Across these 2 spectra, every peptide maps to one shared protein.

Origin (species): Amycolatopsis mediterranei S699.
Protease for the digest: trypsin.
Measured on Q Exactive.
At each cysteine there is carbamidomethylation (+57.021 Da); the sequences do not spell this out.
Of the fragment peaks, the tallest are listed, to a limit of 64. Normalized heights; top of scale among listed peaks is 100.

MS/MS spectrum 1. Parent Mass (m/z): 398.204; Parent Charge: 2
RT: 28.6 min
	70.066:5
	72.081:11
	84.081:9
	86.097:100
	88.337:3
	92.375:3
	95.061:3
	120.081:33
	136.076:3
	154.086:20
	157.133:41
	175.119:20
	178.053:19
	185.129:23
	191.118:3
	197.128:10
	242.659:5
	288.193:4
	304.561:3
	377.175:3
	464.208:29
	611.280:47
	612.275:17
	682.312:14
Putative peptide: LAFSSDR
Chance of being right: 99%
Fragment assignments: 86.097 [L/I immonium] | 120.081 [F immonium] | 157.133 [a2] | 175.119 [y1] | 185.129 [b2] | 377.175 [y3] | 464.208 [y4] | 611.280 [y5] | 682.312 [y6]

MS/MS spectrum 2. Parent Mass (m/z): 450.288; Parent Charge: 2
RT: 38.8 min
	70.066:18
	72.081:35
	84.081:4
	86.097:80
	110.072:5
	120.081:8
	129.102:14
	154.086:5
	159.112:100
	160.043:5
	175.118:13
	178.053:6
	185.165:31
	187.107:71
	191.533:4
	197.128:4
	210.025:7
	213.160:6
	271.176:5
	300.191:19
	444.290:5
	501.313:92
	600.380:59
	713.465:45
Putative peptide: SVLVGGVLR
Chance of being right: 99%
Fragment assignments: 72.081 [V immonium] | 86.097 [L/I immonium] | 159.112 [a2] | 175.118 [y1] | 185.165 [VL-CO internal] | 187.107 [b2] | 213.160 [VL internal] | 271.176 [y2-NH3] | 300.191 [b3] | 444.290 [y4] | 501.313 [y5] | 600.380 [y6] | 713.465 [y7]

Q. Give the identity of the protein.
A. Amidohydrolase-related domain-containing protein (RAM_41475, A0A9R0P5U6).

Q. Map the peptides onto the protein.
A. LAFSSDR (136-142), SVLVGGVLR (960-968).

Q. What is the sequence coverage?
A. 16 of 1015 residues (2%).